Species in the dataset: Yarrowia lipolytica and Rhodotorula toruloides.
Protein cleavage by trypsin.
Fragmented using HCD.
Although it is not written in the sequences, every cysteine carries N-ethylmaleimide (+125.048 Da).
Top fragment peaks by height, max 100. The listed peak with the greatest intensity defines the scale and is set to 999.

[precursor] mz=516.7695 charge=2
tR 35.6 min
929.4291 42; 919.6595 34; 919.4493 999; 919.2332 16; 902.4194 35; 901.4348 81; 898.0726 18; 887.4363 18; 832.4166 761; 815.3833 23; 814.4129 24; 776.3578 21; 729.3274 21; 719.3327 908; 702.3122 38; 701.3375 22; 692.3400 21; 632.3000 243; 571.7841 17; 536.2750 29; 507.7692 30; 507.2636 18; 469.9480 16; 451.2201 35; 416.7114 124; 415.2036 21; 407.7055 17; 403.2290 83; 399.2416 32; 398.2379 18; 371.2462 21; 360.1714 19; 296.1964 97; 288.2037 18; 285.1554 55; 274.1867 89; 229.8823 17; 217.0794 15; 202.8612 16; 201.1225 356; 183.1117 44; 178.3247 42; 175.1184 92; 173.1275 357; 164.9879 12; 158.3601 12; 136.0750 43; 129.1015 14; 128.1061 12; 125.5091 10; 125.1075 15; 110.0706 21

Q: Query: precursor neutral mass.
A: The neutral mass is 1031.524 Da, from (m/z − 1.00728) × 2.

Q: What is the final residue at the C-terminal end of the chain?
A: R = arginine.

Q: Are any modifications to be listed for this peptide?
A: No modifications to list.

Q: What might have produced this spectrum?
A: ISLSNDEVR
How sure: 0.99

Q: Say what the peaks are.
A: 919.4493 -> y8 | 719.3327 -> y6 | 832.4166 -> y7 | 173.1275 -> a2 | 201.1225 -> b2 | 632.3000 -> y5 | 416.7114 -> y7^2 | 296.1964 -> b3-H2O | 175.1184 -> y1 | 274.1867 -> y2 | 403.2290 -> y3 | 901.4348 -> y8-H2O | 183.1117 -> b2-H2O | 702.3122 -> y6-NH3 | 902.4194 -> y8-NH3 | 451.2201 -> y8-H2O^2 | 507.7692 -> prec-H2O^2 | 814.4129 -> y7-H2O | 815.3833 -> y7-NH3 | 360.1714 -> y6^2 | 407.7055 -> y7-H2O^2